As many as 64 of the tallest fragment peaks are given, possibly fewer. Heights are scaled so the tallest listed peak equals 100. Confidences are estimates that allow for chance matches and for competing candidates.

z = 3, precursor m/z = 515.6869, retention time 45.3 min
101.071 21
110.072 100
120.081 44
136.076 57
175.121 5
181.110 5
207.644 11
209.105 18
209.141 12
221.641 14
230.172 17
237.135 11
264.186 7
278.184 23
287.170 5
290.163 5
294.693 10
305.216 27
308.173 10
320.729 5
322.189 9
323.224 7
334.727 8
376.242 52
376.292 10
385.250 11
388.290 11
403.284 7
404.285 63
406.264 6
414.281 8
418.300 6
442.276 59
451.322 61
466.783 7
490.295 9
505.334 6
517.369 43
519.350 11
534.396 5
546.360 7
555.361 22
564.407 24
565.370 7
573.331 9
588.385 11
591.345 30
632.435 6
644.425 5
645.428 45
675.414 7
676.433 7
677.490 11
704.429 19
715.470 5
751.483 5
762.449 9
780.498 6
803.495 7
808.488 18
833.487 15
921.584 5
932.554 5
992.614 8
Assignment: (tmtpro)-HLLTVLLK(tmtpro)
Match confidence: almost certain
Molecular formula: C61[13C]14H131N13[15N]4O16
Monoisotopic mass: 1544.0311 Da
Precursor error: +5.0 ppm
From protein: E3 ubiquitin-protein ligase UBR4 (Ubr4, A2AN08)
Protein's organism: Mus musculus
Order taken from the database: none
Peak annotations: 110.072 imm. H, 221.641 b1^2, 278.184 b2^2, 305.216 cleaved tag, 334.727 b3^2, 376.242 b4-18^2, 385.250 b4^2, 414.281 a1, 442.276 b1, 451.322 y1, 555.361 b2, 564.407 y2, 677.490 y3, 751.483 b4-18
Probably co-isolated: (tmtpro)-VIQYLAHVASSHK(tmtpro) [z=4] - 517.369 b2, 588.385 y2, 645.428 b3, 675.414 y3, 762.449 y4, 808.488 b4, 833.487 y5, 921.584 b5, 932.554 y6, 992.614 b6

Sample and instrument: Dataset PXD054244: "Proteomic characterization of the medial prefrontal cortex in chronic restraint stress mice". The sample is from Mus musculus. Recorded for this sample: material: medial prefrontal cortex. Peptides were produced with trypsin as the protease. Measured on Orbitrap Fusion Lumos.